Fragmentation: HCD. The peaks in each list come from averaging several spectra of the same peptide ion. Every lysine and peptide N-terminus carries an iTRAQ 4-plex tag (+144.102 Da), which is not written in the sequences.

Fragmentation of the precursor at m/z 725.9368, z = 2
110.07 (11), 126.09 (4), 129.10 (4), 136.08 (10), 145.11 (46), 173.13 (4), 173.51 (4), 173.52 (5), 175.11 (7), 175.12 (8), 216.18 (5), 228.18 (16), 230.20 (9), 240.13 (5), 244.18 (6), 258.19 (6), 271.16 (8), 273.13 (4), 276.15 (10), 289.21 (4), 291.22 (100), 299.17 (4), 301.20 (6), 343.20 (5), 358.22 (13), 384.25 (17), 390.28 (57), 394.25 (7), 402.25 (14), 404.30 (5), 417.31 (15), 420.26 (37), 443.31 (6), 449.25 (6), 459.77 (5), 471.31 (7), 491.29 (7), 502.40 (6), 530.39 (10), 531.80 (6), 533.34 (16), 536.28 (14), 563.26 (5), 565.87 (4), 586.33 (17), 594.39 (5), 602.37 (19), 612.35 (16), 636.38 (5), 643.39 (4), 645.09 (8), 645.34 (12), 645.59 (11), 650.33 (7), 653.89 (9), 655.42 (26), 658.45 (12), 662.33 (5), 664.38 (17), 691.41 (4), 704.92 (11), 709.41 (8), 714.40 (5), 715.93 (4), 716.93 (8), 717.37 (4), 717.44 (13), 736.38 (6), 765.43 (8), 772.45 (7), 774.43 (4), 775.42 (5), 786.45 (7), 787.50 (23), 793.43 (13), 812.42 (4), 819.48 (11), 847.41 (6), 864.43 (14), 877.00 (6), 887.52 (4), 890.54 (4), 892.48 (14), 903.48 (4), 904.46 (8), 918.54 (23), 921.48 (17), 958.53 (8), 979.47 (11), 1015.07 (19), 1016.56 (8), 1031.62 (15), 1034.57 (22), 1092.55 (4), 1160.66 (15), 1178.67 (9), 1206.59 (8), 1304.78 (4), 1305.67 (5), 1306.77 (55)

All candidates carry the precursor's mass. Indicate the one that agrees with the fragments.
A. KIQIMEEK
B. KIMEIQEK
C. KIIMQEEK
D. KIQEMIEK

The answer is D. Matched ions (b and y): 10 for A, 8 for B, 8 for C and 16 for D.

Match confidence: 0.99
Fragment ions: 291.22 (y1), 420.26 (y2), 533.34 (y3), 664.38 (y4), 793.43 (y5), 921.48 (y6), 1034.57 (y7), 417.31 (b1), 530.39 (b2), 658.45 (b3), 787.50 (b4), 394.25 (b4++), 918.54 (b5), 459.77 (b5++), 1031.62 (b6), 1160.66 (b7), 402.25 (y2-H2O), 775.42 (y5-H2O), 903.48 (y6-H2O), 904.46 (y6-NH3), 1016.56 (y7-H2O), 502.40 (a2), 890.54 (a5), 716.93 (p-H2O++), 145.11 (whole tag), 717.44 (p-H2O++ isotope)